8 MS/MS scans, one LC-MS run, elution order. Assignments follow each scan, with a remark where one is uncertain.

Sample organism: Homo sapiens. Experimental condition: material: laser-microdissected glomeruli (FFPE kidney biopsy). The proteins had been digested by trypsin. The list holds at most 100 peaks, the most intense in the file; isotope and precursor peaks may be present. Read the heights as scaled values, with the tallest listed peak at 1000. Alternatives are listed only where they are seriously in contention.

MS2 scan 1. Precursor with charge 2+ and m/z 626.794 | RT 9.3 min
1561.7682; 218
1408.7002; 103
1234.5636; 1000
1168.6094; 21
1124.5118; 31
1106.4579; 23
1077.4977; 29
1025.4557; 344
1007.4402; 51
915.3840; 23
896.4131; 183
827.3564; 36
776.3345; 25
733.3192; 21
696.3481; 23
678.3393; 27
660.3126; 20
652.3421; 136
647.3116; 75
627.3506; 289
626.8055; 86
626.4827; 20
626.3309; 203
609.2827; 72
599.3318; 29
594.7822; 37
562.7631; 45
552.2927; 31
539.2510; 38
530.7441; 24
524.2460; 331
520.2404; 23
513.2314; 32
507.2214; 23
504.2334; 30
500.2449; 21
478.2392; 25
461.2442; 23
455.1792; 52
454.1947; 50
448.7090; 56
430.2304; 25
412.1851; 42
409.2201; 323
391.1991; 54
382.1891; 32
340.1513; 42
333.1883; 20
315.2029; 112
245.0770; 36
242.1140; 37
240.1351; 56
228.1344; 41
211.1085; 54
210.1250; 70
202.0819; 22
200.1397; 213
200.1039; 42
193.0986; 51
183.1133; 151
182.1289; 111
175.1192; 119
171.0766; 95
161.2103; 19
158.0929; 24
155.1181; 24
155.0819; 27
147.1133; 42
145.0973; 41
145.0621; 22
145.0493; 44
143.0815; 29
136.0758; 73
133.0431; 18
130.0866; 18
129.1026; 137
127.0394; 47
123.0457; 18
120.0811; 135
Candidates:
1. QVEDEKN(deam)SFR (high, 99%)
PTMs: deamidation on N7 | Chemical formula: C52H81N15O21 | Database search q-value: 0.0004 | Protein's organism: Homo sapiens
Fragment ions: 1025.46 -> y8 | 524.25 -> y4 | 409.22 -> y3 | 200.14 -> a2 | 896.41 -> y7 | 652.34 -> y5 | 120.08 -> imm F | 175.12 -> y1 | 210.13 -> b2-H2O | 448.71 -> y7 2+ | 211.11 -> b2-NH3 | 391.20 -> y6 2+ | 455.18 -> b4-NH3 | 1007.44 -> y8-H2O | 454.19 -> b4-H2O | 562.76 -> y9 2+ | 340.15 -> b3-NH3 | 228.13 -> b2 | 245.08 -> int(ED) | 382.19 -> y6-H2O 2+ | 513.23 -> y8 2+ | 158.09 -> y1-NH3 | 507.22 -> y4-NH3

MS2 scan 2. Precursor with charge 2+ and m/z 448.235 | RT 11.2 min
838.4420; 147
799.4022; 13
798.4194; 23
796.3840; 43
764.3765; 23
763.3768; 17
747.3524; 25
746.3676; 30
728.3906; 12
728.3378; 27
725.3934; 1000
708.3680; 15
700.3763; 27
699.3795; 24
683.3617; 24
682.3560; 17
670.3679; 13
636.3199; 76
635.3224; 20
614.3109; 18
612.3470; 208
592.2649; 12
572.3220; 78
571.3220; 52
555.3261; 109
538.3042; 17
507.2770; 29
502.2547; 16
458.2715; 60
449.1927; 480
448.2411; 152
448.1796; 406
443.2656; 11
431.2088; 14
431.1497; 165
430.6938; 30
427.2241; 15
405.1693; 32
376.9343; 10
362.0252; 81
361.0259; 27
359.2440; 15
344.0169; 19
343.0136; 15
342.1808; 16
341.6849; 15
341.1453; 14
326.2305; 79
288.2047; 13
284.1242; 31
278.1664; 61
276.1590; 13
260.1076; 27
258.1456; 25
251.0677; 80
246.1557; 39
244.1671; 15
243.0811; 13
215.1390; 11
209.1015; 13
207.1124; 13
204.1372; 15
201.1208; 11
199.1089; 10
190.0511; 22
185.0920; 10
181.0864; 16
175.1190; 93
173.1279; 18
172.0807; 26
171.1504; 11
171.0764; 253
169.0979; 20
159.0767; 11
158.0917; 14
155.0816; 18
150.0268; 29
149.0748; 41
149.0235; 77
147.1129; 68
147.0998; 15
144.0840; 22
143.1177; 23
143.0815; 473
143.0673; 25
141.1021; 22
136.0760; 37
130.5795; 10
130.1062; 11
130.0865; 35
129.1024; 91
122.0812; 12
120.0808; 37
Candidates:
1. GP(ox)P(ox)GPP(ox)GIR (very low, 35%)
2. GP(ox)P(ox)GPP(ox)GLR (very low, 35%)
Fragment ions, taking the likeliest candidate: 725.39 -> y7 | 143.08 -> a2 | 171.08 -> b2 | 612.35 -> y6 | 838.44 -> y8 | 555.33 -> y5 | 175.12 -> y1 | 278.17 -> y5 2+ | 458.27 -> y4 | 284.12 -> b3 | 172.08 -> b2 isotope | 144.08 -> a2 isotope | 155.08 -> int(GP) | 538.30 -> y5-NH3 | 708.37 -> y7-NH3 | 341.15 -> b4 | 158.09 -> y1-NH3 | 288.20 -> y2

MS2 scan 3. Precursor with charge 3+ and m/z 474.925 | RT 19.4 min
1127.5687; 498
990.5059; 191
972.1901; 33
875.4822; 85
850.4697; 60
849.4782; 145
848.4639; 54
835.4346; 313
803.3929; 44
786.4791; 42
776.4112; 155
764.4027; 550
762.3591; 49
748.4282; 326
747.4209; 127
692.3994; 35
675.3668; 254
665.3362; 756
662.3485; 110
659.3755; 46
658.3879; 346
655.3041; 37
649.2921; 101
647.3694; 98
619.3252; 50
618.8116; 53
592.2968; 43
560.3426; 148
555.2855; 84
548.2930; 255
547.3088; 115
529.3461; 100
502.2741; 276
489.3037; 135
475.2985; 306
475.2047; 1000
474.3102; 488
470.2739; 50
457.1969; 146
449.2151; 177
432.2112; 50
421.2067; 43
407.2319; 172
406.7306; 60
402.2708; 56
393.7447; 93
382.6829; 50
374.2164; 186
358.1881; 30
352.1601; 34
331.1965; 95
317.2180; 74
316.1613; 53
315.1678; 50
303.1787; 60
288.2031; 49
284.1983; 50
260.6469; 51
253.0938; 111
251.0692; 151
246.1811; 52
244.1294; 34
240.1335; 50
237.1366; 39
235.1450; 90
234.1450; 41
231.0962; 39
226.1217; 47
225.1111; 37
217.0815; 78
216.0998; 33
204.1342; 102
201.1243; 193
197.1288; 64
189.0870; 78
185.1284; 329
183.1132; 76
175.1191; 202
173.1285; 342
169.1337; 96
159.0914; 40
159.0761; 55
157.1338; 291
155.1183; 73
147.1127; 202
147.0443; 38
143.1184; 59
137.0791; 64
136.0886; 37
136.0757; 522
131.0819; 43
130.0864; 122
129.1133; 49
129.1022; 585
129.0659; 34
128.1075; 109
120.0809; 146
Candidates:
1. VPVHDVTDASK(fo)VK (fairly high, 90%)
PTMs: formylation on K11 | Chemical formula: C62H103N17O21 | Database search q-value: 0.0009 | Protein's organism: Homo sapiens
Fragment ions: 129.10 -> y1-H2O | 1127.57 -> y10 | 675.37 -> y6 | 147.11 -> y1 | 990.51 -> y9 | 449.22 -> int(PVHD) | 776.41 -> y7 | 560.34 -> y5 | 489.30 -> y4 | 130.09 -> y1-NH3 | 662.35 -> y12 2+ | 169.13 -> a2 | 875.48 -> y8 | 555.29 -> y10-H2O 2+ | 197.13 -> b2 | 402.27 -> y3 | 246.18 -> y2 | 315.17 -> int(ASK(fo)) | 352.16 -> int(VHD)

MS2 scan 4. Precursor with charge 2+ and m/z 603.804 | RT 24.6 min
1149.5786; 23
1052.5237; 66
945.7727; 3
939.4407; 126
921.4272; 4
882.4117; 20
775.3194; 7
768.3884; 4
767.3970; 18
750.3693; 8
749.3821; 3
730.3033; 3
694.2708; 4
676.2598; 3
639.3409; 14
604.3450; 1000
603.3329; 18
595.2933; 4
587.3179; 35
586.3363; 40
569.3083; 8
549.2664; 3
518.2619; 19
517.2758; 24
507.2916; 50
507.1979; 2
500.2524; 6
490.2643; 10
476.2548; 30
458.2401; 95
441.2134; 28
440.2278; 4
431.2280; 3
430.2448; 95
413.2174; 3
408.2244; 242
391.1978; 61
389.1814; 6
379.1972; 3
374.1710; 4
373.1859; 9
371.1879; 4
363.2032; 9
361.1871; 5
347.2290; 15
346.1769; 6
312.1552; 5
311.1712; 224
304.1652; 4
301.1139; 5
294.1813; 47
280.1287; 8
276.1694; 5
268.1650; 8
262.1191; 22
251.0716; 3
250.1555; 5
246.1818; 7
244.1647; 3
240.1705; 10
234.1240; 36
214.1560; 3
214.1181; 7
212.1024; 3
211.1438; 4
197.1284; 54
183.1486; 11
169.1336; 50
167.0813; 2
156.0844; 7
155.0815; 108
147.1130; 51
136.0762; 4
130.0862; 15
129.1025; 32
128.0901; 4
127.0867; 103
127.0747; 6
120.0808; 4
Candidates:
1. GPLGDQYQ(deam)TVK (fairly high, 95%)
PTMs: deamidation on Q8 | Chemical formula: C53H83N13O19 | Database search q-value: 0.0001 | Protein's organism: Homo sapiens
Fragment ions: 311.17 -> y5-H2O 2+ | 939.44 -> y8 | 155.08 -> b2 | 127.09 -> a2 | 1052.52 -> y9 | 147.11 -> y1 | 129.10 -> y1-H2O | 1149.58 -> y10 | 882.41 -> y7 | 767.40 -> y6 | 130.09 -> y1-NH3 | 347.23 -> y3 | 639.34 -> y5 | 183.15 -> int(PL-CO) | 240.17 -> a3 | 268.17 -> b3 | 750.37 -> y6-NH3 | 246.18 -> y2 | 156.08 -> b2 isotope | 301.11 -> int(GDQ) | 250.16 -> b3-H2O | 211.14 -> int(PL) | 136.08 -> imm Y | 595.29 -> p-NH3 2+ | 921.43 -> y8-H2O | 128.09 -> a2 isotope | 749.38 -> y6-H2O

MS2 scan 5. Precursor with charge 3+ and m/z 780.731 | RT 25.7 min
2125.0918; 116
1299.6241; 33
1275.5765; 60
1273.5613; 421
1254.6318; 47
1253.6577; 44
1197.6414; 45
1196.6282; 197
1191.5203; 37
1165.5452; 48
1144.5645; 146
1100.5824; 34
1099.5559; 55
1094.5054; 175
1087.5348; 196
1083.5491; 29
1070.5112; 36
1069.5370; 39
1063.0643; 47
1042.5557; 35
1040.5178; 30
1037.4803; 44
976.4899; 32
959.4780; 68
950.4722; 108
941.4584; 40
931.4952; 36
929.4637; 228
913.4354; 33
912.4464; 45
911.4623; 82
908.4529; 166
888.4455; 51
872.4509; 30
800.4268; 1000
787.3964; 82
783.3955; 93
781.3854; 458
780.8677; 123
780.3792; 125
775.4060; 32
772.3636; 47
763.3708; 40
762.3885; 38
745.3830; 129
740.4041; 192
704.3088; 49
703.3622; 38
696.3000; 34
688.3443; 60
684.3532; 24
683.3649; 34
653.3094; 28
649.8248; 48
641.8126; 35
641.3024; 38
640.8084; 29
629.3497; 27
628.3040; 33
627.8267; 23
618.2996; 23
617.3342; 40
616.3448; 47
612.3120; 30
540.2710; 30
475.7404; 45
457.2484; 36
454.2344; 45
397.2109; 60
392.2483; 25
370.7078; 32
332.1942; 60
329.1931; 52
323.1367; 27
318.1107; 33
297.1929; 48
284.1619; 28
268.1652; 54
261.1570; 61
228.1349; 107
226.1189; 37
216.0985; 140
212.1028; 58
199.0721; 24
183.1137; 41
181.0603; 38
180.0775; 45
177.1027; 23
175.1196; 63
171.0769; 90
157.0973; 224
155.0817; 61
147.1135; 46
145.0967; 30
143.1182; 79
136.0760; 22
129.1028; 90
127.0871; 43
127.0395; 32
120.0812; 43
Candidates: no reliable match

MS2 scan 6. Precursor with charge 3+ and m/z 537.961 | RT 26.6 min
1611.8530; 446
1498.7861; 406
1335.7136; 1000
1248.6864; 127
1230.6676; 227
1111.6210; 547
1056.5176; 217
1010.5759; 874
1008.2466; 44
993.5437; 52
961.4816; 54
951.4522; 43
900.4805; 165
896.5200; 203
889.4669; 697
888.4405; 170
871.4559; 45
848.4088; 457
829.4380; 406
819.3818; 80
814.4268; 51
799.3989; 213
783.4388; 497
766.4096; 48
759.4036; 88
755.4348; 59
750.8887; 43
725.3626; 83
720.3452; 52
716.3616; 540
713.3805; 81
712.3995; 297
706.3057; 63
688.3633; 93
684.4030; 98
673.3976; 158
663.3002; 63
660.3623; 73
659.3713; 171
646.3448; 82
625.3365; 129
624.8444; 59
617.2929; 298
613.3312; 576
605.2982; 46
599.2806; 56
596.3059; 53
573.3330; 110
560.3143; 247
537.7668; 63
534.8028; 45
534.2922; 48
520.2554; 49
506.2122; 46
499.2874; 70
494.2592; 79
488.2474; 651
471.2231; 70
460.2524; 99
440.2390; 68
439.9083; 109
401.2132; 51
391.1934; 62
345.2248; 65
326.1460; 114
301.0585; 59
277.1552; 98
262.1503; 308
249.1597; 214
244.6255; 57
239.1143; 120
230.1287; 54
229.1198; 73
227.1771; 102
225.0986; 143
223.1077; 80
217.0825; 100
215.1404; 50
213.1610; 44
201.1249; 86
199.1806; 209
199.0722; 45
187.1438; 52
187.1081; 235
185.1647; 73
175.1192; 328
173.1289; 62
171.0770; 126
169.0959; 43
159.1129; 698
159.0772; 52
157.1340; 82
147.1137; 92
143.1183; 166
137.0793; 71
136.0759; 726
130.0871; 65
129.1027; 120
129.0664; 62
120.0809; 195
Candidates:
1. K(me)VGAENVAIVEPSER (medium, 80%)
2. KVGAE(me)NVAIVEPSER (very low, 5%)
Protein's organism: Homo sapiens
Fragment ions, taking the likeliest candidate: 488.25 -> y4 | 613.33 -> b6 | 716.36 -> y6 | 783.44 -> b8 | 829.44 -> y7 | 175.12 -> y1 | 617.29 -> y5 | 712.40 -> b7 | 896.52 -> b9 | 900.48 -> y8 | 684.40 -> a7 | 646.34 -> b13-NH3 2+ | 499.29 -> b5 | 471.22 -> y4-NH3 | 391.19 -> y3 | 244.63 -> y4 2+ | 599.28 -> y5-H2O | 596.31 -> b6-NH3 | 766.41 -> b8-NH3

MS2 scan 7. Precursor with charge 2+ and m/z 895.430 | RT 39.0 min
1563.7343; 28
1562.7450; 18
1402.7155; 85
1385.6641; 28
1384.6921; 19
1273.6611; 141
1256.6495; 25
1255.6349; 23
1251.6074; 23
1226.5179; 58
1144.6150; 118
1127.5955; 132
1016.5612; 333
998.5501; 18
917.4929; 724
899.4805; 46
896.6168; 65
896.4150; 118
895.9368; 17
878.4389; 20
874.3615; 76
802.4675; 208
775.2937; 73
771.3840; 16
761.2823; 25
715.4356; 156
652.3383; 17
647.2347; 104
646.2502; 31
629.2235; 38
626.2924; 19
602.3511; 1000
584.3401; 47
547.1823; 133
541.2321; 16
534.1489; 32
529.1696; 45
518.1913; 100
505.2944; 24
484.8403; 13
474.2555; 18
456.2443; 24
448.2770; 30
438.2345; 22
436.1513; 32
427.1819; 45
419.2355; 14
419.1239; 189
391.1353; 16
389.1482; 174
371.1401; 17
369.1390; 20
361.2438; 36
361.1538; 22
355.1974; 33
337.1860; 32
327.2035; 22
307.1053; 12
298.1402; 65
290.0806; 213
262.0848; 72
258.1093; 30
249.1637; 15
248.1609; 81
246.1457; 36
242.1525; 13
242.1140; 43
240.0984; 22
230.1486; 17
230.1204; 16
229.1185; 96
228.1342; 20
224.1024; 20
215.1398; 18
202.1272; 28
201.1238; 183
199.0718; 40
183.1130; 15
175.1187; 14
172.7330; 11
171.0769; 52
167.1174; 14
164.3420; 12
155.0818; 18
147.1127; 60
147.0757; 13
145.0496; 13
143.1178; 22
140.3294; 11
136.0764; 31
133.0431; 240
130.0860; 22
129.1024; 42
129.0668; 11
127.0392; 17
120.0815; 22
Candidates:
1. DIC(cam)EEQVNSLPGSITK (fairly high, 90%)
PTMs: carbamidomethylation on C3 | Chemical formula: C74H124N20O29S | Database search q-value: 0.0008 | Protein's organism: Homo sapiens
Fragment ions: 602.35 -> y6 | 133.04 -> imm C(cam) | 290.08 -> int(C(cam)E) | 802.47 -> y8 | 419.12 -> int(C(cam)EE) | 201.12 -> a2 | 389.15 -> b3 | 715.44 -> y7 | 547.18 -> int(C(cam)EEQ) | 647.23 -> b5 | 518.19 -> b4 | 229.12 -> b2 | 248.16 -> y2 | 874.36 -> b7 | 775.29 -> b6 | 262.08 -> int(C(cam)E-CO) | 147.11 -> y1 | 584.34 -> y6-H2O | 899.48 -> y9-NH3 | 242.11 -> int(PGS) | 129.10 -> y1-H2O | 629.22 -> b5-H2O | 361.24 -> y3 | 355.20 -> int(SLPG) | 258.11 -> int(EQ) | 448.28 -> y4 | 202.13 -> a2 isotope | 505.29 -> y5 | 456.24 -> int(PGSIT) | 361.15 -> a3 | 130.09 -> y1-NH3 | 240.10 -> int(EQ-H2O) | 228.13 -> int(QV) | 224.10 -> int(PGS-H2O) | 1384.69 -> y13-NH3 | 155.08 -> int(PG) | 998.55 -> y10-NH3 | 215.14 -> int(IT) | 230.15 -> y2-H2O | 371.14 -> b3-H2O | 230.12 -> b2 isotope | 249.16 -> y2 isotope

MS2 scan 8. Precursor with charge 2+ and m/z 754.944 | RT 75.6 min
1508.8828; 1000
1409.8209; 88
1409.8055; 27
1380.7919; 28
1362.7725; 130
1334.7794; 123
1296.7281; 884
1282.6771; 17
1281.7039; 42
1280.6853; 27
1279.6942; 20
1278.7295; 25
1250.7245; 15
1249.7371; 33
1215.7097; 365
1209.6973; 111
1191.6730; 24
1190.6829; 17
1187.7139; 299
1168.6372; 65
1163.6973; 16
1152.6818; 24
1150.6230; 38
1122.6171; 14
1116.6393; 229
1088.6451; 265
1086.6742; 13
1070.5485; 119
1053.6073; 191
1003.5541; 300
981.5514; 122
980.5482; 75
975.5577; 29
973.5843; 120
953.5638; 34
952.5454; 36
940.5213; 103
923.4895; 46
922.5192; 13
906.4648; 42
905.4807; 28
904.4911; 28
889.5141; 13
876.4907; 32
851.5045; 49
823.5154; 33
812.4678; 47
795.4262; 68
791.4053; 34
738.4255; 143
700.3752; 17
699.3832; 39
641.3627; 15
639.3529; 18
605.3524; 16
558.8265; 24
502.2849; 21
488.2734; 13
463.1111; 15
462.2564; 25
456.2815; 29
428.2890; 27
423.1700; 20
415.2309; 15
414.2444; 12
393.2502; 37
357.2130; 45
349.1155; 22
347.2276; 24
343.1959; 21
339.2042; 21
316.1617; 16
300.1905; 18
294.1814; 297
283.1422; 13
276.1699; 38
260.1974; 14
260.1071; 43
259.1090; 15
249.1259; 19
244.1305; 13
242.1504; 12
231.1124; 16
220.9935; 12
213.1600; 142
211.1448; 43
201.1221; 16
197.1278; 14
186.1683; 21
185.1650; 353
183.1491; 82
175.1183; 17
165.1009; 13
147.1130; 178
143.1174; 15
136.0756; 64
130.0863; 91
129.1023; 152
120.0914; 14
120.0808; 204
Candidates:
1. KN(deam)RIAIYELLFK (low, 40%)
Fragment ions: 1508.88 -> p | 1215.71 -> b10 | 1187.71 -> a10 | 294.18 -> y2 | 120.08 -> imm F | 147.11 -> y1 | 129.10 -> y1-H2O | 1362.77 -> b11 | 1334.78 -> a11 | 130.09 -> y1-NH3 | 795.43 -> y6-NH3 | 136.08 -> imm Y | 276.17 -> y2-H2O | 1380.79 -> y11 | 244.13 -> b2